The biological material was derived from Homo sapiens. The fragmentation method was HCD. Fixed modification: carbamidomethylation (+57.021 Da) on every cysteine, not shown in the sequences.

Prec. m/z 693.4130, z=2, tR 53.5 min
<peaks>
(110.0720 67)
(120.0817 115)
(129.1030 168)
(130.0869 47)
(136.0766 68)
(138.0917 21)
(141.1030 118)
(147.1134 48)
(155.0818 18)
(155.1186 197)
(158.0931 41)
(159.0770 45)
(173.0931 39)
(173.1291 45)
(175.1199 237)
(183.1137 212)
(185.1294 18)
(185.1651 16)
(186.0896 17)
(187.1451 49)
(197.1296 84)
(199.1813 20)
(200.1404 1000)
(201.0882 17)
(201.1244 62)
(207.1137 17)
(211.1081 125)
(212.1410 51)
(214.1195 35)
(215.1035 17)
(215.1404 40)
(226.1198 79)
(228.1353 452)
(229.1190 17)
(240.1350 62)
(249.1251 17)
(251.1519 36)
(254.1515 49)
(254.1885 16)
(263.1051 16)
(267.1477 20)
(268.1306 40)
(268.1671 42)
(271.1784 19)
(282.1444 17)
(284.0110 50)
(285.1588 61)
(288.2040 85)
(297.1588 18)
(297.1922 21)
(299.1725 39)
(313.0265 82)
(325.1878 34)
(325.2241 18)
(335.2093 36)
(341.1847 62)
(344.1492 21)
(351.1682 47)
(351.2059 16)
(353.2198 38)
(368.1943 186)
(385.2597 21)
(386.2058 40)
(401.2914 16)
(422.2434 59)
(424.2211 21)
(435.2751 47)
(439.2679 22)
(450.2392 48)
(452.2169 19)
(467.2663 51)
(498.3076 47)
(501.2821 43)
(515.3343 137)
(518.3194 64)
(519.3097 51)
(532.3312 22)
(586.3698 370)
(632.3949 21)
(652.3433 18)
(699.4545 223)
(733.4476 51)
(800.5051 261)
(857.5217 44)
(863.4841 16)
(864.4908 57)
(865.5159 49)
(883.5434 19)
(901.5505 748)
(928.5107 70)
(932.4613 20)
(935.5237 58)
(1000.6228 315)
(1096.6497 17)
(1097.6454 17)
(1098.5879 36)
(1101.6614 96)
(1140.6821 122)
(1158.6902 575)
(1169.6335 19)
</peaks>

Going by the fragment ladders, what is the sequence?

The precursor has m/z 693.4130 and charge 2+, which gives a neutral mass of 1384.811 Da.

y ladder as read from the C-terminus, with water plus a proton (19.018) as the base:
y1 175.1199: +156.1021 = R
y2 288.2040: +113.0841 = L/I
y3 401.2914: +113.0874 = L/I
y4 515.3343: +114.0429 = N
y5 586.3698: +71.0355 = A
y6 699.4545: +113.0847 = L/I
y7 800.5051: +101.0506 = T
y8 901.5505: +101.0454 = T
y9 1000.6228: +99.0723 = V
y10 1101.6614: +101.0386 = T
y11 1158.6902: +57.0288 = G
Subtracting the last y ion from MH+: 227.13 = maybe A + R, or L/I + N, or Q + V; order not shown

b ions in order from the N-terminus, measured from a proton (1.007):
b2 228.1353: +227.1280 = maybe A + R, or L/I + N, or Q + V; order not shown
b3 285.1588: +57.0235 = G
b4 386.2058: +101.0470 = T

That gives [227.1280 Da]GTVTTLANLLR; these steps do not settle the rest. Any L could be I.

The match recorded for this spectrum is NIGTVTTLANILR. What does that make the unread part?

227.1280 Da is NI, whose residues add up to 227.127.
Total: 1384.804 Da calculated, 1384.811 Da from the precursor.

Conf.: firm
Fragment ions:
mz,ion
200.1404,a2
901.5505,y8
1158.6902,y11
228.1353,b2
586.3698,y5
1000.6228,y9
800.5051,y7
175.1199,y1
699.4545,y6
183.1137,internal TV-H2O
368.1943,b4-H2O
515.3343,y4
211.1081,b2-NH3
1140.6821,y11-H2O
1101.6614,y10
288.2040,y2
197.1296,internal TL-H2O
201.1244,internal TV
285.1588,b3
467.2663,b5-H2O
187.1451,internal TL-CO
498.3076,y4-NH3
173.1291,internal TV-CO
159.0770,internal GT
158.0931,y1-NH3
386.2058,b4
215.1404,internal TL
268.1306,b3-NH3
299.1725,internal LAN
267.1477,b3-H2O
883.5434,y8-H2O
271.1784,y2-NH3
185.1294,internal LA
186.0896,internal AN
401.2914,y3